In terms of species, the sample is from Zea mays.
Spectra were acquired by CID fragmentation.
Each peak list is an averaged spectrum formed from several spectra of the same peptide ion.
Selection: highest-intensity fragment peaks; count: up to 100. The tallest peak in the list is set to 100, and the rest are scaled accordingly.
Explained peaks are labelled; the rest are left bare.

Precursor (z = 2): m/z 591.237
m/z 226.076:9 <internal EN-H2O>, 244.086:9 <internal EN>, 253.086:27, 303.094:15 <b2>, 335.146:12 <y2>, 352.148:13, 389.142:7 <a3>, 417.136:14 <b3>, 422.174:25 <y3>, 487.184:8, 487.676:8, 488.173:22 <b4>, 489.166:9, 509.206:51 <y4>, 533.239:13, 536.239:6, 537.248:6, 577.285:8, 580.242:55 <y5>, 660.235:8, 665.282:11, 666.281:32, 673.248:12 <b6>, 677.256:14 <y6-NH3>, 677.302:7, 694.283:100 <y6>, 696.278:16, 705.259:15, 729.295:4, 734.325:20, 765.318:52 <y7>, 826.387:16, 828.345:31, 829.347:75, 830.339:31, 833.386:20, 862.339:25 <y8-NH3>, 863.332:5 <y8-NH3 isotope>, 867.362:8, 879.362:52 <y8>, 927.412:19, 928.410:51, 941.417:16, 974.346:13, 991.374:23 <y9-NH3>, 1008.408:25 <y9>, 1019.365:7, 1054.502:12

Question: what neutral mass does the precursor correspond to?
The neutral mass is 1180.459 Da, from (m/z − 1.00728) × 2.

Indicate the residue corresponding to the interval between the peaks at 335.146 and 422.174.
A gap of 87.028 fits serine (S), residue mass 87.032.

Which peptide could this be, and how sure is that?
[+42.0106]-MENANASSC[+57.0215]R - 99%

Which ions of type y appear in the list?
y2, y3, y4, y5, y6, y7, y8 and y9.

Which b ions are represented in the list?
b2, b3, b4 and b6.